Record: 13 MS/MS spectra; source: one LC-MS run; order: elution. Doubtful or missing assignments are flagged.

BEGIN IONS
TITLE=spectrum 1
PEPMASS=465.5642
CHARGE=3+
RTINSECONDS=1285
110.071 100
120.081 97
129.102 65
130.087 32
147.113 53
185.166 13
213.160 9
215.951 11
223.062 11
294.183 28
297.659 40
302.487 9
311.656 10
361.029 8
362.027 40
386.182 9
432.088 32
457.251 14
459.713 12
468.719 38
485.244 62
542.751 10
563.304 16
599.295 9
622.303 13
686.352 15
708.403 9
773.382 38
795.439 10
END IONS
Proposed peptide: N(deam)RNVHSGSTFFK
Assignment confidence: 50%
Other contenders: NRN(deam)VHSGSTFFK (prob. 45%)
Measured neutral mass: 1393.671 Da
Ion assignments for the leading candidate:
y1 147.113
y2 294.183
y6 686.352
y7 773.382
b3 386.182
b4 485.244
b5 622.303
b5^2 311.656
y1-H2O 129.102
y1-NH3 130.087
b9-H2O^2 468.719
b10-NH3^2 542.751
a4 457.251
immonium H 110.071
immonium F 120.081

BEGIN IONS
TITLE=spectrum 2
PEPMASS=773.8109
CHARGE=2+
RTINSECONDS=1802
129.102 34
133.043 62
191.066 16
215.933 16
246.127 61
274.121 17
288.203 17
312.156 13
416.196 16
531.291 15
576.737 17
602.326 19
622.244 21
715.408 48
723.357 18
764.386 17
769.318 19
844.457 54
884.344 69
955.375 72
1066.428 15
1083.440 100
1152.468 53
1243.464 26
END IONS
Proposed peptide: KC(cam)SYTEDAQC(cam)IDG
Assignment confidence: 99%
Monoisotopic mass: 1545.6076 Da; Mass error: -0.2 ppm; Bonds covered: 6 of 12; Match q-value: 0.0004; Measured neutral mass: 1545.607 Da; Residues whose order the peaks leave open: K1-E6, D12-G13
Ion assignments:
y2 191.066
b6 769.318
b7 884.344
b8 955.375
b9 1083.440
b10 1243.464
b10^2 622.244
internal C(cam)I-CO 246.127
internal C(cam)I 274.121
immonium C(cam) 133.043

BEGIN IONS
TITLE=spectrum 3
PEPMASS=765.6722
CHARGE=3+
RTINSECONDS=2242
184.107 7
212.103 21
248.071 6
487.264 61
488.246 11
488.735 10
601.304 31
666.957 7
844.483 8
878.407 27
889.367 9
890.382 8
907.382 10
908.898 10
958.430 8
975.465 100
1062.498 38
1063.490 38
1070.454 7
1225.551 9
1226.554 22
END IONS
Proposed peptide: FN(deam)KN(deam)NEGTYYSPNYNPQSR
Assignment confidence: 30%
Other contenders: FN(deam)KNN(deam)EGTYYSPNYNPQSR (prob. 30%); FNKN(deam)N(deam)EGTYYSPNYNPQSR (prob. 25%)
Measured neutral mass: 2293.995 Da
Ion assignments for the leading candidate:
y4 487.264
y5 601.304
y7 878.407
y8 975.465
y9 1062.498
y10 1225.551
b8 907.382
b9 1070.454
y8-NH3 958.430
b8-H2O 889.367
internal PN-CO 184.107
internal PN 212.103

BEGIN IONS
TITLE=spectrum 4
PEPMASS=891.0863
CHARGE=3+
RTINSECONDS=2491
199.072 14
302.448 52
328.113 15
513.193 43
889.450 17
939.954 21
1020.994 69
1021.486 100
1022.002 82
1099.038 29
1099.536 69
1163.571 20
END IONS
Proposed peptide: ESEQGVYTC(cam)TAQGIWKNEQKGEK selected as M+1
Assignment confidence: 15%
Other contenders: ESEQGVYTC(cam)TAQ(deam)GIWKNEQKGEK (prob. 15%); ESEQGVYTC(cam)TAQGIWKNEQ(deam)KGEK (prob. 15%); ESEQGVYTC(cam)TAQGIWKN(deam)EQKGEK (prob. 10%)
Measured neutral mass: 2670.237 Da (M+1 peak)
Ion assignments for the leading candidate:
y17^2 1020.994
y19^2 1099.038
b2-H2O 199.072
b3-H2O 328.113
b5-H2O 513.193
y19^2+i 1099.536

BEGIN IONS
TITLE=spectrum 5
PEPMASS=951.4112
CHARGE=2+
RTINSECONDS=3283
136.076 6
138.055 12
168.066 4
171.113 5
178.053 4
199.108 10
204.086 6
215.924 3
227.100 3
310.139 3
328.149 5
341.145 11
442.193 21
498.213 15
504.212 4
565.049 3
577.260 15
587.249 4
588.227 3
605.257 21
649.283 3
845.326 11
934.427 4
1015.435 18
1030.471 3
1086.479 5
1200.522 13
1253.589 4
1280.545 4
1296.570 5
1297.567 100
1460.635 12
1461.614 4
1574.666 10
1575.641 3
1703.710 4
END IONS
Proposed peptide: TPENYPNAGLTMN(deam)YC(cam)R
Assignment confidence: 98%
Monoisotopic mass: 1900.8084 Da; Mass error: -0.3 ppm; Bonds covered: 9 of 15; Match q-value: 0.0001; Measured neutral mass: 1900.808 Da; Residues whose order the peaks leave open: T1-P2, G9-L10, T11-N13, Y14-R16
Ion assignments:
y3 498.213
y6 845.326
y8 1015.435
y9 1086.479
y10 1200.522
y11 1297.567
y11^2 649.283
y12 1460.635
y13 1574.666
y14 1703.710
b2 199.108
b3 328.149
b4 442.193
b5 605.257
y11-NH3 1280.545
b3-H2O 310.139
b5-H2O 587.249
b5-NH3 588.227
a2 171.113
a5 577.260
internal PEN 341.145
internal PENY 504.212
immonium Y 136.076

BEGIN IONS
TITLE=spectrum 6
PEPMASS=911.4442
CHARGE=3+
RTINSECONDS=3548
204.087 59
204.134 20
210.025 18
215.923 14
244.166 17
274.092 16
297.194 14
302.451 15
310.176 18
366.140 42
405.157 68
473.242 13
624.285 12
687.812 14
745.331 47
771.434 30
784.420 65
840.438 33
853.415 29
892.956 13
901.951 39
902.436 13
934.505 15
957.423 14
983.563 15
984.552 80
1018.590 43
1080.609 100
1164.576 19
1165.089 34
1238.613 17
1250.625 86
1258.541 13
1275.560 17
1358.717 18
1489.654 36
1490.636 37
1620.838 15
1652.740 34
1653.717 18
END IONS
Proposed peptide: C(cam)PFPSRPDNGFVN(deam)YPAKPTLYYK
Assignment confidence: 99%
Monoisotopic mass: 2731.3105 Da; Mass error: +0.1 ppm; Bonds covered: 11 of 22; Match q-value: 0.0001; Measured neutral mass: 2731.311 Da; Residues whose order the peaks leave open: C1-F3, P4-R6, P7-D8, N9-F11, A16-K17, P18-L20, Y22-K23
Ion assignments:
y2 310.176
y3 473.242
y6 784.420
y8 983.563
y9 1080.609
y11 1358.717
y20^2 1164.576
b3 405.157
b6 745.331
b8 957.423
b11 1275.560
b12^2 687.812
b13 1489.654
b14 1652.740
b11-NH3 1258.541
internal PAK 297.194

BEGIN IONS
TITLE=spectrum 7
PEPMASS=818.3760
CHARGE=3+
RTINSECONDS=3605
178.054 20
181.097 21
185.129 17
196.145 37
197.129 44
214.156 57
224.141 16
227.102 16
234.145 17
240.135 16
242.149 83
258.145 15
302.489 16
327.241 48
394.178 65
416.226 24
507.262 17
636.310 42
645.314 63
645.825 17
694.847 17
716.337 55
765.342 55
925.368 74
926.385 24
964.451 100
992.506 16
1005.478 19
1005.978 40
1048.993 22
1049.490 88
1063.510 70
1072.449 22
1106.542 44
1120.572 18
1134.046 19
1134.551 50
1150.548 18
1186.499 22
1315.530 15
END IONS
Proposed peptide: QIVVDKYYQENFC(cam)EQ(deam)IC(cam)SK selected as M+1
Assignment confidence: 85%
Monoisotopic mass: 2451.1086 Da; Bonds covered: 10 of 18; Measured neutral mass: 2452.106 Da (M+1 peak); Residues whose order the peaks leave open: Q1-I2, V3-Q9, S18-K19
Ion assignments:
y2 234.145
y3 394.178
y4 507.262
y5 636.310
y6 765.342
y7 925.368
y8 1072.449
y9 1186.499
y10 1315.530
b2 242.149
b2-H2O 224.141
b8-NH3 992.506
b9-NH3 1120.572
a2 214.156

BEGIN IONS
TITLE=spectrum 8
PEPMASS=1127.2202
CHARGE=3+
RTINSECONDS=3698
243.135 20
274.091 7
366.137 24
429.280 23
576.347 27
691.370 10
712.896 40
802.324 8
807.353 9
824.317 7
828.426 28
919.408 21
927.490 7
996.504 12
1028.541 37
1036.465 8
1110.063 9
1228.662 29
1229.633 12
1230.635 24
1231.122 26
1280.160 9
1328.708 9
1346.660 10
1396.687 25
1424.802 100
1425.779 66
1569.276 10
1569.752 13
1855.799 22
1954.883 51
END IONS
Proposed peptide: LESEETMVLEAHDAQGDVPVTVTVHDFPGKK selected as M+1
Assignment confidence: 80%
Other contenders: LESEETMVLEAHDAQ(deam)GDVPVTVTVHDFPGKK (prob. 10%)
Measured neutral mass: 3378.639 Da (M+1 peak)
Ion assignments for the leading candidate:
y4 429.280
y5 576.347
y6 691.370
y7 828.426
y8 927.490
y9 1028.541
y11 1228.662
y13 1424.802
y13^2 712.896
y23^2 1230.635
y24^2 1280.160
b2 243.135
b8 919.408
b17 1855.799
b18 1954.883
y19-H2O^2 996.504
b7-H2O 802.324

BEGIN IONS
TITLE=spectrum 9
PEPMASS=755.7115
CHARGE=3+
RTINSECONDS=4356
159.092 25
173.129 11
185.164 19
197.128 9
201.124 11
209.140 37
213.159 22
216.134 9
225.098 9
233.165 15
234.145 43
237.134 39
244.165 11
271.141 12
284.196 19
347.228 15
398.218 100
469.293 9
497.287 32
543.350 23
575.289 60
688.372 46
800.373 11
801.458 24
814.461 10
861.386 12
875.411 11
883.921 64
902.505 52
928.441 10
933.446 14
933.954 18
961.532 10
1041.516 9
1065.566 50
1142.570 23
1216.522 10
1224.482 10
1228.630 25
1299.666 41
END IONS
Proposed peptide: no reliable match
Measured neutral mass: 2264.113 Da

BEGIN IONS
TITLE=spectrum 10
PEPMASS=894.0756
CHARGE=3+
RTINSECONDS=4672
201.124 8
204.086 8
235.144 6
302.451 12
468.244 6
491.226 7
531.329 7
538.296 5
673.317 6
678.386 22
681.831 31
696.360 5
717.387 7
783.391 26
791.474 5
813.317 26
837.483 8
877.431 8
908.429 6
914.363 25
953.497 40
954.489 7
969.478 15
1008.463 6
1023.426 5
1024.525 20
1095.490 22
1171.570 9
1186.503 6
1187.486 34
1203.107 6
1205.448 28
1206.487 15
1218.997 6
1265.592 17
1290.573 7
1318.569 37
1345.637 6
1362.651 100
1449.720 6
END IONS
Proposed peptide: M(ox)YS(-h2o)VNGYTFGSLPGLSMC(cam)AEDRVK
Assignment confidence: 15%
Other contenders: M(ox)YSVNGYT(-h2o)FGSLPGLSMC(cam)AEDRVK (prob. 10%); M(ox)YSVNGYTFGS(-h2o)LPGLSMC(cam)AEDRVK (prob. 10%)
Measured neutral mass: 2679.205 Da
Ion assignments for the leading candidate:
y6 717.387
y7 877.431
y8 1008.463
y9 1095.490
y11 1265.592
y12 1362.651
y12^2 681.831
b7 813.317
b8 914.363
b12 1318.569
y12-NH3 1345.637
y12-NH3^2 673.317
b11-H2O 1187.486
a12 1290.573
internal SL 201.124

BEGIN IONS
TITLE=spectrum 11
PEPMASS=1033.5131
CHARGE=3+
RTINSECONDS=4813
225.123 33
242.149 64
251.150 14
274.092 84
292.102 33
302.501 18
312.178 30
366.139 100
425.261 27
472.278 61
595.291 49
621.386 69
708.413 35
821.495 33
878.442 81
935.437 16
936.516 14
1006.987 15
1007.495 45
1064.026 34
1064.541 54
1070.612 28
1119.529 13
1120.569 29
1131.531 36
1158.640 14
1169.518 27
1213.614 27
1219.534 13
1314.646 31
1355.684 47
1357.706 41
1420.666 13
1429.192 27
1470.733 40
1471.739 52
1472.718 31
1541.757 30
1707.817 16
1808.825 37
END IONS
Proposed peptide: LQETSNWLLSQQ(deam)QADGSFQDLSPVIHR
Assignment confidence: 35%
Other contenders: LQETSNWLLSQ(deam)QQADGSFQDLSPVIHR (prob. 35%); LQETSNWLLSQQQ(deam)ADGSFQDLSPVIHR (prob. 30%)
Measured neutral mass: 3097.517 Da
Ion assignments for the leading candidate:
y2 312.178
y3 425.261
y5 621.386
y6 708.413
y7 821.495
y8 936.516
y12 1355.684
y13 1470.733
y14 1541.757
y18^2 1007.495
y19^2 1064.026
y20^2 1120.569
y21^2 1213.614
y25^2 1429.192
b2 242.149
y25-NH3^2 1420.666
b2-NH3 225.123
internal IH 251.150
y13+i 1471.739

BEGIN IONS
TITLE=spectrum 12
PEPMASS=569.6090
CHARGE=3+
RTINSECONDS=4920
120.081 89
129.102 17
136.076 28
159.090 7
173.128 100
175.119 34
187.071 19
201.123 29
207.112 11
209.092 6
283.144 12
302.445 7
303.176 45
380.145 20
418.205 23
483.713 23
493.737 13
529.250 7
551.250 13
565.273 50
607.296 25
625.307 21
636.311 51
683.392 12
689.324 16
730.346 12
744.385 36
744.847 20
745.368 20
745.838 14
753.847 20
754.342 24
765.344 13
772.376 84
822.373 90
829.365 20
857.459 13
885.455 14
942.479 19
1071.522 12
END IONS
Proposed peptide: none found
Measured neutral mass: 1705.805 Da

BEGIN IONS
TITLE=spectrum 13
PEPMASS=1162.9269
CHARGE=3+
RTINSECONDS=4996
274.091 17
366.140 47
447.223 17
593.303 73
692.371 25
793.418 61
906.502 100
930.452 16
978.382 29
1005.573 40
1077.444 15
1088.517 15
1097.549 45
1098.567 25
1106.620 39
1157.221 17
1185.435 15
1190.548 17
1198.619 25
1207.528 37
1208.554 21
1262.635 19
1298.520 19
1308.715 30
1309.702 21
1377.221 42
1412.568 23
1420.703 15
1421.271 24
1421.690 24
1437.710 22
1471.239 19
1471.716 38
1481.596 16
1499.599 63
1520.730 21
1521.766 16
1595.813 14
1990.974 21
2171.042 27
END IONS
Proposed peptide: LFGEVTSPLFPKPYPNN(deam)FETTTVITVPTGYR
Assignment confidence: 45%
Other contenders: LFGEVTSPLFPKPYPN(deam)NFETTTVITVPTGYR (prob. 40%)
Measured neutral mass: 3485.759 Da
Ion assignments for the leading candidate:
y5 593.303
y6 692.371
y7 793.418
y8 906.502
y9 1005.573
y10 1106.620
y12 1308.715
y19 2171.042
y21^2 1198.619
y24^2 1377.221
y26^2 1471.239
b4 447.223

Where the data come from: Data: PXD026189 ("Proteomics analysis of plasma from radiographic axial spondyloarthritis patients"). The biological material was derived from Homo sapiens. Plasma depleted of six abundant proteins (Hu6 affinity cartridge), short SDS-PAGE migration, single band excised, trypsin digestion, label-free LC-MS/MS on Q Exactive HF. Sample details: material: depleted plasma; treatment: adalimumab; clinical group: axial spondyloarthritis, non-responder. Proteolysis: trypsin. Tandem mass spectra were obtained on Q Exactive HF.